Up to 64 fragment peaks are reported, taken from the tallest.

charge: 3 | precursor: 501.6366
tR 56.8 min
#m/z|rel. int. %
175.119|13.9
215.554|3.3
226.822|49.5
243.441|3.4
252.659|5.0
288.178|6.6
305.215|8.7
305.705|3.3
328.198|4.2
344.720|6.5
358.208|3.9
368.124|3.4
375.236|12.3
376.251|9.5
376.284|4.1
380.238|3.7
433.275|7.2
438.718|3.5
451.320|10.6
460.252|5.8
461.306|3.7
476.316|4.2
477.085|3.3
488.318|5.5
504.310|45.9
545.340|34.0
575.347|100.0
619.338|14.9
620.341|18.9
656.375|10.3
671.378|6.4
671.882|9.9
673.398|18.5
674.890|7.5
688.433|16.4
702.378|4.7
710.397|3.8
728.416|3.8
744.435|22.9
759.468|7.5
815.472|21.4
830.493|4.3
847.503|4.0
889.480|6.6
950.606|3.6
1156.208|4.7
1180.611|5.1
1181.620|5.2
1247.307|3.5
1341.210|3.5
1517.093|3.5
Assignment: [+304.2071]-AQALAAQGITVR (99%)
Modified residues: a TMTpro tag on the N-terminus
Elemental formula: C59[13C]7H116N18[15N]2O19
Monoisotopic mass: 1501.8901 Da
Precursor mass error: -1.4 ppm
Explained intensity: 59%
Bond coverage: 10 of 11
Order taken from the database: T10-V11
Fragment matches: b3 = 575.347 | b2 = 504.310 | y5 = 545.340 | y7 = 744.435 | y8 = 815.472 | y6 = 673.398 | b4 = 688.433 | y1 = 175.119 | y3 = 375.236 | y6-NH3 = 656.375 | b1 = 376.251 | intact tag = 305.215 | b5 = 759.468 | y4 = 488.318 | y6-H2O^2 = 328.198 | a2 = 476.316 | y3-NH3 = 358.208

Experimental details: Digestion: trypsin. MS/MS acquired on Orbitrap Fusion Lumos.